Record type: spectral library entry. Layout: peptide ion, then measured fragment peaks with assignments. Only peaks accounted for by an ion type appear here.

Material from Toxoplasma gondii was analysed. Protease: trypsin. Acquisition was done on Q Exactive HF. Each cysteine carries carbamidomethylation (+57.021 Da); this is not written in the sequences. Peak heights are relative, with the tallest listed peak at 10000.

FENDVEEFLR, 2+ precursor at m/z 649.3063
102.056; 817 [E immonium]
120.081; 10000 [F immonium]
175.120; 1050 [y1]
249.123; 5835 [a2]
277.119; 2905 [b2]
435.272; 1536 [y3]
506.187; 688 [b4]
564.315; 1520 [y4]
693.354; 4626 [y5]
792.424; 2842 [y6]
907.451; 2352 [y7]
1004.467; 1167 [y8-NH3]
1021.492; 6440 [y8]
Probability correct: 99%

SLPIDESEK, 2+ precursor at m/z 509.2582
84.045; 822 [E-H2O immonium]
84.081; 1113 [K-NH3 immonium]
86.097; 5327 [L/I immonium]
102.055; 734 [E immonium]
129.102; 1498 [y1-H2O]
130.086; 1211 [y1-NH3]
147.113; 2102 [y1]
173.128; 9995 [a2]
183.149; 3772 [internal-LP-CO]
201.123; 2114 [b2]
211.144; 987 [internal-LP]
326.171; 748 [internal-PID]
409.200; 10000 [y7++]
455.213; 573 [internal-PIDE]
492.231; 1033 [y4]
607.256; 5298 [y5]
720.341; 3064 [y6]
817.392; 5215 [y7]
Probability correct: 99%